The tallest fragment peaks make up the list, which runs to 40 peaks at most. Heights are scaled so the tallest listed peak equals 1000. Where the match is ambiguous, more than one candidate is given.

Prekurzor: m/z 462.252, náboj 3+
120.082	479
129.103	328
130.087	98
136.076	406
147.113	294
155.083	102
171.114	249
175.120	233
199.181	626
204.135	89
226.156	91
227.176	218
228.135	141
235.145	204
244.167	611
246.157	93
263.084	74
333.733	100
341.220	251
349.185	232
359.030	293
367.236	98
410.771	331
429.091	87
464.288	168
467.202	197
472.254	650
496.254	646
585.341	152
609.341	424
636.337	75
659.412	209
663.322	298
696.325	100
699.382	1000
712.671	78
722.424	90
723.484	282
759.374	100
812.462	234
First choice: NAGHSPVILFSSR
Est. probability: 99%
PTMs: none
Formula: C61H97N19O18
Calculated mass: 1383.7259 Da
Explained intensity: 25%
Bonds covered: 6 of 12
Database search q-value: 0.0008
Observed mass: 1383.734 Da
Ions assigned: 120.082 [Imm-F]; 175.120 [y1]; 349.185 [y3]; 467.202 [b5]; 496.254 [y4]; 609.341 [y5]; 663.322 [b7]; 722.424 [y6]

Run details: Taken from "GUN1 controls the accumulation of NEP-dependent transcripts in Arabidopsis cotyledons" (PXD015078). Sample: Arabidopsis thaliana. Conditions of this sample: strain: Col-0; genotype: wild type; material: seedlings (cotyledons); treatment: lincomycin; time: 6 days after sowing; extract: soluble protein fraction. Proteins were cut into peptides with trypsin. Spectrometer: Q Exactive.